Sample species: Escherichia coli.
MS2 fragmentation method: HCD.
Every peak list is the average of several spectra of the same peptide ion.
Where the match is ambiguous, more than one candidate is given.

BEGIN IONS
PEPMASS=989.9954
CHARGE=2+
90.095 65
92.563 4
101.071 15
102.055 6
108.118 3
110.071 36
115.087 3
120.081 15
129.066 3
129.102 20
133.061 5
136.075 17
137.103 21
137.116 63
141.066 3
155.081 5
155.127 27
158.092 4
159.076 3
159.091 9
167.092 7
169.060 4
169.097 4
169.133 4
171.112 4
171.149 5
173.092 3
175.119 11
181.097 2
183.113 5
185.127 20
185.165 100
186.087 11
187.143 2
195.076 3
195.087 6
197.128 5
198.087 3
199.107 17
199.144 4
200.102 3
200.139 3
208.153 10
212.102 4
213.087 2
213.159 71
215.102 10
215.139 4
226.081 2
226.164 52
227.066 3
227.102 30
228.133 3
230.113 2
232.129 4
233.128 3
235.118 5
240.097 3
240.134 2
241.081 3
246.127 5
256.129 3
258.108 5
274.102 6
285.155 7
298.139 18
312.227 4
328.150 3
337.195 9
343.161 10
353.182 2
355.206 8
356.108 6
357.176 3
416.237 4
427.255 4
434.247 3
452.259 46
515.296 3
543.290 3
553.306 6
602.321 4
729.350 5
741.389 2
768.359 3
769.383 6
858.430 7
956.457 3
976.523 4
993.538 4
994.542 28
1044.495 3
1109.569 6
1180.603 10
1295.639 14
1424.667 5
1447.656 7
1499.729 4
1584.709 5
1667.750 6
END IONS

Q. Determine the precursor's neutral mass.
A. The expression (m/z − 1.00728) × 2 evaluates to 1977.976 Da.

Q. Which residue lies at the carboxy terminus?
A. Lysine [K].

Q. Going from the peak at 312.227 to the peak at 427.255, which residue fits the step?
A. The distance between the peaks is 115.028, which fits the residue mass of aspartate (D), 115.027.

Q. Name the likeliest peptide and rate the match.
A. LVVDQEDADGR[+10.0083]FATPEAK[+8.0142] (confidence 99%)

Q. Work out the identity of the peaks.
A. y1+ (155.13), y2+ (226.16), y3+ (355.21), y4+ (452.26), y5+ (553.31), y9+ (994.54), y10+ (1109.57), y11+ (1180.60), y12+ (1295.64), y13+ (1424.67), y15+ (1667.75), b2+ (213.16), b3+ (312.23), b4+ (427.26), y1-H2O+ (137.12), y2-H2O+ (208.15), y3-H2O+ (337.20), y4-H2O+ (434.25), y9-H2O+ (976.52), y14-NH3++ (768.36), a2+ (185.17), internal AT-H2O (155.08), internal TP-CO (171.11), internal VV-CO (171.15), internal AT (173.09), internal TP-H2O (181.10), internal TP (199.11), internal VV (199.14), internal VD (215.10), internal PE (227.10), internal QE-CO (230.11), internal QE-H2O (240.10), internal QE (258.11), internal PEA (298.14), internal TPE (328.15), internal VDQ (343.16), imm Q (101.07), imm E (102.06), imm F (120.08)

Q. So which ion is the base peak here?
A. The m/z 185.165 peak is a2+, meaning the first 2 residues (LV), charge 1+, minus CO.